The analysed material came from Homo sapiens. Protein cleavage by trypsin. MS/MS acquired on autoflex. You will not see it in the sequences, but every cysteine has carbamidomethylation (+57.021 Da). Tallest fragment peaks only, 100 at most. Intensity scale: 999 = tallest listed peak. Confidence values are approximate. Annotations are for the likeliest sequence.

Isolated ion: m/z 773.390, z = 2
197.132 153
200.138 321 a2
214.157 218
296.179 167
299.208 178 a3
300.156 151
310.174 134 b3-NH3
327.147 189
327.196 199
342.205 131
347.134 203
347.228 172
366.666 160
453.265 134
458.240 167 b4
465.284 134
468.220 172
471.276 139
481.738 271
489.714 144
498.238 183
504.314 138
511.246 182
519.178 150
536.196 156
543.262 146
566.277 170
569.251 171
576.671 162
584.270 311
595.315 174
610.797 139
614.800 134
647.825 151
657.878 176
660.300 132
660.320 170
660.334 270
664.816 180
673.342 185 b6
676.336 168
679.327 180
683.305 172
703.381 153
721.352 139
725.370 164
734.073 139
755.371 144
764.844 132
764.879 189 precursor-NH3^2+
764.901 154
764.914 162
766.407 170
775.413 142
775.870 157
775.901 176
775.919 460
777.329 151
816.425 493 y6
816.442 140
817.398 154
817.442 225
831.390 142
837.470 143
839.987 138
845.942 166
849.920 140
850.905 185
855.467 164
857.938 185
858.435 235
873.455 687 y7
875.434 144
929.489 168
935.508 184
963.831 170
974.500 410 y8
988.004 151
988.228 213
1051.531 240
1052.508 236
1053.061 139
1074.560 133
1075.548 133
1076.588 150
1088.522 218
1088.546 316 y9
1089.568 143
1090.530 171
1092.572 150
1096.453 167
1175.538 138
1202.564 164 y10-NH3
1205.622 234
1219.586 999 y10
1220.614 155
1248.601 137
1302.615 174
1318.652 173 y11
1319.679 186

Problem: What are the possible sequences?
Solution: NLVMNTGPYYFVK
Confidence: firm

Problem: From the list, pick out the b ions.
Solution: b4 and b6.